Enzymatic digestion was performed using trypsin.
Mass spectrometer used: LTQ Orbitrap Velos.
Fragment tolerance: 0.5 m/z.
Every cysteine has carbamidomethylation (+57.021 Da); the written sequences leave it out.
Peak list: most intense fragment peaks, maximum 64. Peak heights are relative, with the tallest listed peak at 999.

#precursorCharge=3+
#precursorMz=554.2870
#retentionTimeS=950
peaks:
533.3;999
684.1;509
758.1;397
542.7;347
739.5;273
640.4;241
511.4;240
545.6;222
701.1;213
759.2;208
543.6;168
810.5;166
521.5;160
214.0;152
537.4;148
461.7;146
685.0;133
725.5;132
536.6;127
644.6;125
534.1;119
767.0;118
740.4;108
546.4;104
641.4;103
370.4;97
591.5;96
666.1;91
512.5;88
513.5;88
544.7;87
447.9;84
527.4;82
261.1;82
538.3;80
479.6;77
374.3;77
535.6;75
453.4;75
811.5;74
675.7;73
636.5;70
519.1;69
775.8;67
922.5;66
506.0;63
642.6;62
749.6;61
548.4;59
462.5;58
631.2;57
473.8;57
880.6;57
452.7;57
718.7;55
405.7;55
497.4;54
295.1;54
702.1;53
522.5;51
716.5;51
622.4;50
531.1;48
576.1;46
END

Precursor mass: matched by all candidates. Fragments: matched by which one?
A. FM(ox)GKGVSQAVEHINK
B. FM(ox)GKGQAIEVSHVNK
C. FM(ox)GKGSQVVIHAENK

The answer is A, FM(ox)GKGVSQAVEHINK.

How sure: 0.99
Ion assignments: {"y2": 261.1, "b2": 295.1, "y6^2": 370.4, "y3": 374.3, "y7^2": 405.7, "y4": 511.4, "y4 13C": 512.5, "b5": 537.4, "b11^2": 576.1, "y11^2": 591.5, "y5-18": 622.4, "b6": 636.5, "y5": 640.4, "y5 13C": 641.4, "b12^2": 644.6, "y13^2": 684.1, "b13^2": 701.1, "y6": 739.5, "y6 13C": 740.4, "b14^2": 758.1, "y7": 810.5, "y7 13C": 811.5, "b9": 922.5}